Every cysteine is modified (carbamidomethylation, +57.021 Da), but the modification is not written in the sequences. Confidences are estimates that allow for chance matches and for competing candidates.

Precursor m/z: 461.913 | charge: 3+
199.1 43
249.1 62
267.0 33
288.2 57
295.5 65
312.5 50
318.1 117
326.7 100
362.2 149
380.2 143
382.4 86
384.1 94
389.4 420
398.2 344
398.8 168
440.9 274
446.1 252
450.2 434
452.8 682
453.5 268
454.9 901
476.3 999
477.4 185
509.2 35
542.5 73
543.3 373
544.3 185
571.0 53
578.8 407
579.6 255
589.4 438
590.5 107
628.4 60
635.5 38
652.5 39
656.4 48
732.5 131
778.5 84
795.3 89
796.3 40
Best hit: KNHEE[Methyl]E[Methyl]ISTLR
Est. probability: 0.75
Alternatives: KNHE[Methyl]EE[Methyl]ISTLR (confidence 0.15)
The peaks do not settle the modification site.
Protein's organism: Homo sapiens
Assigned peaks (top candidate): y2 288.2 | y3 389.4 | y4 476.3 | y5 589.4 | y5++ 295.5 | y6 732.5 | y10++ 628.4 | b3 380.2 | b4 509.2 | b5++ 326.7 | b6 795.3 | b6++ 398.2 | b7++ 454.9 | b3-H2O 362.2 | y4 isotope 477.4 | y5 isotope 590.5 | b6 isotope 796.3

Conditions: The sample was obtained from Homo sapiens. Proteins were proteolysed with trypsin. Fragment m/z values are accurate only to about 0.5.